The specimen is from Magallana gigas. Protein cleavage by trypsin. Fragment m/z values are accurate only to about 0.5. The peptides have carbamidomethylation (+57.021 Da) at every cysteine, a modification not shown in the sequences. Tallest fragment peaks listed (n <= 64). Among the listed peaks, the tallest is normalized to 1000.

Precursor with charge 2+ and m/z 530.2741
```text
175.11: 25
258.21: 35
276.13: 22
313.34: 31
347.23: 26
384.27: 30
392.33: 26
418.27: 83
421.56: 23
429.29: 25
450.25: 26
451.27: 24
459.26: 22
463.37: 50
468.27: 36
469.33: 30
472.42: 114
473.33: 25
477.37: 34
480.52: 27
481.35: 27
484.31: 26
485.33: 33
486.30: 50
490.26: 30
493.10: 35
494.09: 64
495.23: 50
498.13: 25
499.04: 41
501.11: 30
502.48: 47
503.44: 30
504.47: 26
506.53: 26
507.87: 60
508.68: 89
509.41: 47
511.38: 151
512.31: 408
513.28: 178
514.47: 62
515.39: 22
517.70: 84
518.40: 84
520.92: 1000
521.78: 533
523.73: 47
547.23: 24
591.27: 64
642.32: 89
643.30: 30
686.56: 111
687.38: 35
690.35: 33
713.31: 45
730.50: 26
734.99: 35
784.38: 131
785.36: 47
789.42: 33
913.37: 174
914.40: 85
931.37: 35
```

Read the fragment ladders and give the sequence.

The precursor's neutral mass is 1058.534 Da, given m/z 530.2741 and charge 2+.

y ions read from the C-terminal end; the starting point is water plus a proton (19.018):
y2 276.13: +257.11 = a gap, perhaps A + W, or C(+57.02) + P, or E + K/Q, or R + T
y3 347.23: +71.10 = A
y4 418.27: +71.04 = A
y5 547.23: +128.96 = E
y7 789.42: +242.19 = a gap, perhaps E + L/I, or K/Q + N
Delta (MH+ - last y): 270.12 = a gap, perhaps N + R

b series, read from the N-terminus, starting from a proton (1.007):
b(n) 384.27: +383.26 = residues not identified by this step
b(n) 513.28: +129.01 = E
b(n) 642.32: +129.04 = E
b(n) 713.31: +70.99 = A
b(n) 784.38: +71.07 = A
b(n) 913.37: +128.99 = E
Remainder from the last b ion to MH+ minus water: 128.16 = K/Q

From b 384.27, y 789.42 and the neutral mass: 113.14 = L/I

These steps get as far as [270.12]LEEAAE(K/Q), leaving the gaps open. Any L could be I.

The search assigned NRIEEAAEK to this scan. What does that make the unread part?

270.12 = NR (calculated 270.144)
The whole peptide comes to 1058.536 Da, against 1058.534 measured.

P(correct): 99%
What each peak is:
mz,ion
520.92,precursor-H2O++
513.28,b4
913.37,b8
784.38,b7
642.32,b5
914.40,b8 M+1
418.27,y4
514.47,b4 M+1
785.36,b7 M+1
713.31,b6
258.21,y2-H2O
485.33,a4
789.42,y7
384.27,b3
643.30,b5 M+1
347.23,y3
547.23,y5
276.13,y2